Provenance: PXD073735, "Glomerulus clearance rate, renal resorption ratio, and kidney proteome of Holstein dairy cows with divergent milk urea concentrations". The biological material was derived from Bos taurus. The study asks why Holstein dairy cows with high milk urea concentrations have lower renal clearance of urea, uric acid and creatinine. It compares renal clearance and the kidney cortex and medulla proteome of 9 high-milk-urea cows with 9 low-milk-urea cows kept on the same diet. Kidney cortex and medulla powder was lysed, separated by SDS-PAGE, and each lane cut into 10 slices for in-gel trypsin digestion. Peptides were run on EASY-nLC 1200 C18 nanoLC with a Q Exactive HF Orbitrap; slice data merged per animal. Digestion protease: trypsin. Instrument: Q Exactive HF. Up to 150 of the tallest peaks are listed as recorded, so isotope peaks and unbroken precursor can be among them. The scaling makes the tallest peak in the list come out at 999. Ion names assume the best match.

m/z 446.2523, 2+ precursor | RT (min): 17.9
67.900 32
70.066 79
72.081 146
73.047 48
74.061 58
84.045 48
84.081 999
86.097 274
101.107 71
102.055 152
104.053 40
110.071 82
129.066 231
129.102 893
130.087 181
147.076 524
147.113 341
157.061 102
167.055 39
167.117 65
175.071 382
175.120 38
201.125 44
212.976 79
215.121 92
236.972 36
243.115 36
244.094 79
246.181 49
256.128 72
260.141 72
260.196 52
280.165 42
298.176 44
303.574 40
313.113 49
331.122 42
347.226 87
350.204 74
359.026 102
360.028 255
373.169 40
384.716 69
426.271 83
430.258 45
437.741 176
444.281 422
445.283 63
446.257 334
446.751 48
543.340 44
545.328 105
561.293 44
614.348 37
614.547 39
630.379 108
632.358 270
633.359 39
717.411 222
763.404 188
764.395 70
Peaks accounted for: 147.113 y(1) +K, 260.196 y(2) +L, 347.226 y(3) +S, 545.328 y(5) +PT, 632.358 y(6) +S, 763.404 y(7) +M, 260.141 b(2) +KM, 129.102 y(1)-H2O, 130.087 y(1)-NH3, 430.258 y(4)-H2O, 614.348 y(6)-H2O, 243.115 b(2)-NH3, 101.107 a(1), 437.741 p-NH3 2+, 373.169 int(SPTS), 70.066 imm P, 74.061 imm T, 84.081 imm K-NH3, 86.097 imm L/I, 104.053 imm M, 633.359 y(6) M+1
Match: KMSPTSLK [0.95]
Modified residues: none | Elemental formula: C38H70N10O12S | Mass error: +0.6 ppm | Intensity explained: 47% | Bond coverage: 6 of 7 | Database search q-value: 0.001 | From protein: 3-hydroxyisobutyryl-CoA hydrolase, mitochondrial (HIBCH, Q2HJ73) | Neutral mass: 890.490 Da